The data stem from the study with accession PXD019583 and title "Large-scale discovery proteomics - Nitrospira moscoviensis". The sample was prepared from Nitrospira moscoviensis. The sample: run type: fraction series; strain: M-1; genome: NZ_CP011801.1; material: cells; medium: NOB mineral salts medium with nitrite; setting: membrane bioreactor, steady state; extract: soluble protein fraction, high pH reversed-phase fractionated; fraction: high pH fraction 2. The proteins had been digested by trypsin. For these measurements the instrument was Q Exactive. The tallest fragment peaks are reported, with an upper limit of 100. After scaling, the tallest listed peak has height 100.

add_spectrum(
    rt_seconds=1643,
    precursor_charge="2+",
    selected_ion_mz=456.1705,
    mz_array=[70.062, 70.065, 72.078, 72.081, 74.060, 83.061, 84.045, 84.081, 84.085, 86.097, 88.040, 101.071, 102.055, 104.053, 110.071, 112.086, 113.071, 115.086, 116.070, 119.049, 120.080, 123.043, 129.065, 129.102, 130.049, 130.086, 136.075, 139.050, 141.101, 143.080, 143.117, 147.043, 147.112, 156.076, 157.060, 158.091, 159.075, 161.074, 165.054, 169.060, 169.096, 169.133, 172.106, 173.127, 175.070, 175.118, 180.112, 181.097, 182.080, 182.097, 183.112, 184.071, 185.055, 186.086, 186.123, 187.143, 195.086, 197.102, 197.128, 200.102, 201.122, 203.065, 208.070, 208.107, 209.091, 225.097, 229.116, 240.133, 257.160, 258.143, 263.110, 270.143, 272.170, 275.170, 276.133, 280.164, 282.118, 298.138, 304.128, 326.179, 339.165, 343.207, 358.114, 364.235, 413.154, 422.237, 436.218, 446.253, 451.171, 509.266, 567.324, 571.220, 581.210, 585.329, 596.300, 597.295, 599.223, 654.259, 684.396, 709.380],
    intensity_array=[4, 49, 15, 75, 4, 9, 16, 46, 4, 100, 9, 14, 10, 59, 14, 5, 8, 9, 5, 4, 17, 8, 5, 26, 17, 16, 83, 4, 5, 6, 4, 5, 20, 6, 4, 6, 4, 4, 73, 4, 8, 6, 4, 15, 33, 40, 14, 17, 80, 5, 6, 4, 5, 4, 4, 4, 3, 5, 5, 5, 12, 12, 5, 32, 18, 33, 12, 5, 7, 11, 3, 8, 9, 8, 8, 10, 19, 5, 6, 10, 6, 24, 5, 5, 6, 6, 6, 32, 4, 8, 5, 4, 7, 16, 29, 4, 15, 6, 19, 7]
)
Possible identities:
- SHGMEGMY | 55%
- another sequence or form | 45%
Neutral mass: 910.326 Da
Fragment ions: {"y1": 182.08, "b2": 225.10, "b3": 282.12, "b4": 413.15, "b6": 599.22, "b6-H2O": 581.21, "a2": 197.10, "imm(E-H2O)": 84.05, "imm(E)": 102.06, "imm(M)": 104.05, "imm(H)": 110.07, "imm(Y)": 136.08}